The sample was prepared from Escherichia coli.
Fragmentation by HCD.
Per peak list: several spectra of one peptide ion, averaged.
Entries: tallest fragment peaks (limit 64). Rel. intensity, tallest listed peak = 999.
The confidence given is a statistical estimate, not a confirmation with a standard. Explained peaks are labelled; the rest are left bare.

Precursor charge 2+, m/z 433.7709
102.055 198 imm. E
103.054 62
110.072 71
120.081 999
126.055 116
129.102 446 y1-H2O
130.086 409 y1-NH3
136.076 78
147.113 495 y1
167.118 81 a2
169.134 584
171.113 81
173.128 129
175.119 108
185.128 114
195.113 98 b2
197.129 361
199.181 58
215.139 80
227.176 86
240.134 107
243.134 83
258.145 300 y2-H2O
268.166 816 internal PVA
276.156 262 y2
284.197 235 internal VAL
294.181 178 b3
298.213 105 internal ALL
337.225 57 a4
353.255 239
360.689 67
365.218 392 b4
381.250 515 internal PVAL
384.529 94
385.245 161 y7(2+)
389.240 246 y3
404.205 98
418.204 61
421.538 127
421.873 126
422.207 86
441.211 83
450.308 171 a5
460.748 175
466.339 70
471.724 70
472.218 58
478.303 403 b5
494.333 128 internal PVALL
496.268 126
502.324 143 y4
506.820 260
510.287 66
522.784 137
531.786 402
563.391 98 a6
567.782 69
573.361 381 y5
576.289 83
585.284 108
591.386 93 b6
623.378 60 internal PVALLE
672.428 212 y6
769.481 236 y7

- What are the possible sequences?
  PPVALLEK (0.99)

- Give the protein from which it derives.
  Phospho-2-dehydro-3-deoxyheptonate aldolase, Phe-sensitive (aroG, P0AB91), residues 18 to 25.

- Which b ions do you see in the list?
  b2, b3, b4, b5 and b6.

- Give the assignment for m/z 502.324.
  The annotation at m/z 502.324 is y4, which stands for the last 4 residues (LLEK), charge 1+.

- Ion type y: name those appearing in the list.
  y1, y2, y3, y4, y5, y6 and y7.